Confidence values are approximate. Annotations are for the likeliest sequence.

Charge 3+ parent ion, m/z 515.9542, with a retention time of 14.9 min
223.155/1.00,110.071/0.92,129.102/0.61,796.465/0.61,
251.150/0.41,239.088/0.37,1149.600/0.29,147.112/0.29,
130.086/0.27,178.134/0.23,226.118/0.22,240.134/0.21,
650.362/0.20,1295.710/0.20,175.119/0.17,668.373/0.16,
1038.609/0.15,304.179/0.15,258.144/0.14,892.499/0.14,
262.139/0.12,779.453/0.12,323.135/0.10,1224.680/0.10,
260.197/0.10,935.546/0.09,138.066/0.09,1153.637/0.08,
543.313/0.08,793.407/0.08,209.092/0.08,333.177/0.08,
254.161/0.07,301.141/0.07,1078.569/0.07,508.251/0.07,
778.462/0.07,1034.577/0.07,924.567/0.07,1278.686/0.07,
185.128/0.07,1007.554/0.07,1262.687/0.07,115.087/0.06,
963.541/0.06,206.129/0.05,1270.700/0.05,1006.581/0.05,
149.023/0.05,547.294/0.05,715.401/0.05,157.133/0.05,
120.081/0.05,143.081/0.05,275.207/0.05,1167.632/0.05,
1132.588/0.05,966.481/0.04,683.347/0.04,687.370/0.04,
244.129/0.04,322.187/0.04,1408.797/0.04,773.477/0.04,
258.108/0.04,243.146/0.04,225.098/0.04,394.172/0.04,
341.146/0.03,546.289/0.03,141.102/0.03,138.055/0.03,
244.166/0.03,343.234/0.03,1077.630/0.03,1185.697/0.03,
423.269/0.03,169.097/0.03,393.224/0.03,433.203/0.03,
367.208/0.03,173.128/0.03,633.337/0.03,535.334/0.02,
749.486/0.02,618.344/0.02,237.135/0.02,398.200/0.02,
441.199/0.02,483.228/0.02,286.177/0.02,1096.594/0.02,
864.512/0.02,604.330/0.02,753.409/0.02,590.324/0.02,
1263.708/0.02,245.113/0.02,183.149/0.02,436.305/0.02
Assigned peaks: 147.112 -> y1 | 262.139 -> y2 | 333.177 -> y3 | 543.313 -> y5 | 796.465 -> y7 | 924.567 -> y8 | 1038.609 -> y9 | 1153.637 -> y10 | 1224.680 -> y11 | 1295.710 -> y12 | 1408.797 -> y13 | 251.150 -> b2 | 322.187 -> b3 | 393.224 -> b4 | 508.251 -> b5 | 129.102 -> y1-H2O | 130.086 -> y1-NH3 | 244.129 -> y2-H2O | 245.113 -> y2-NH3 | 778.462 -> y7-H2O | 604.330 -> y11-NH3(2+) | 1278.686 -> y12-NH3 | 304.179 -> b3-H2O | 223.155 -> a2 | 115.087 -> int. AA-CO | 143.081 -> int. AA | 157.133 -> int. IA-CO | 185.128 -> int. IA | 243.146 -> int. NK | 254.161 -> int. PR | 258.108 -> int. AAD | 535.334 -> int. PRPIA | 650.362 -> int. PRPIAD | 110.071 -> imm. H
Peptide call: HIAADNKPRPIADK 99%
Molecular formula: C67H112N22O20; Calculated monoisotopic mass: 1544.8423 Da; Precursor mass error: -1.0 ppm; Explained intensity: 58%; Backbone bonds with an ion: 11 of 13; Protein: Ras suppressor protein 1 (A0A5K4FEG8); Location: 253-266; Measured neutral mass: 1544.841 Da; Residues the ladder does not order: P8-R9, P10-I11

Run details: The material is from Schistosoma mansoni. Conditions of this sample: material: male head; time: adult, 45 days after mouse infection; sex: male. Protein cleavage by trypsin.